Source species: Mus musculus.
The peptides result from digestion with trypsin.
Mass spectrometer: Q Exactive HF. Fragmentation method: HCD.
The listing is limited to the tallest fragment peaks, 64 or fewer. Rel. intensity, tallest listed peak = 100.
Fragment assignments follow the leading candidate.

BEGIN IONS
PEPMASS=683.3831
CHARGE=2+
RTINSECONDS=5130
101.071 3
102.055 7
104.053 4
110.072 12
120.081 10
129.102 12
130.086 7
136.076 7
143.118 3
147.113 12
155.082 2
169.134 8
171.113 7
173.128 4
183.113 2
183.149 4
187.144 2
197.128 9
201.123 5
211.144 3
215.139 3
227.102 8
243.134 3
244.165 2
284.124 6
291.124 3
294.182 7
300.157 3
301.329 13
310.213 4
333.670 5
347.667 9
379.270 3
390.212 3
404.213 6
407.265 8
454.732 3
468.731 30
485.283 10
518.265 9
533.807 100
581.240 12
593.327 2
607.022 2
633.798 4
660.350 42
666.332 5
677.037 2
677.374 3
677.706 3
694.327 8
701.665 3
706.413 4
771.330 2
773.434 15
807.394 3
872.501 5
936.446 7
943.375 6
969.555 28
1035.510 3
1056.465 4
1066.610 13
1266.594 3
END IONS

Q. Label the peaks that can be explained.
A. Imm-E (102.055), Imm-M (104.053), a2 (143.118), internal PV-CO (169.134), b2 (171.113), internal LP-CO (183.149), internal PV (197.128), internal LP (211.144), internal EP (227.102), internal GEP (284.124), internal PPV (294.182), b3 (300.157), internal PVL (310.213), internal PPVL (407.265), y9^2 (485.283), y10^2 (533.807), b6 (593.327), y6 (660.350), b7 (706.413), y7 (773.434), y8 (872.501), y9 (969.555), y10 (1066.610)

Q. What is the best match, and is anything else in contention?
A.
1. LGEPPVLPVARMS (prob. 99%)

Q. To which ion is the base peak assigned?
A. The ion observed at m/z 533.807 is y10^2. It represents the last 10 residues (PPVLPVARMS), charge 2+.

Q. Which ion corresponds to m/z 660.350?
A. You are looking at y6 at m/z 660.350, which corresponds to the last 6 residues (PVARMS), charge 1+.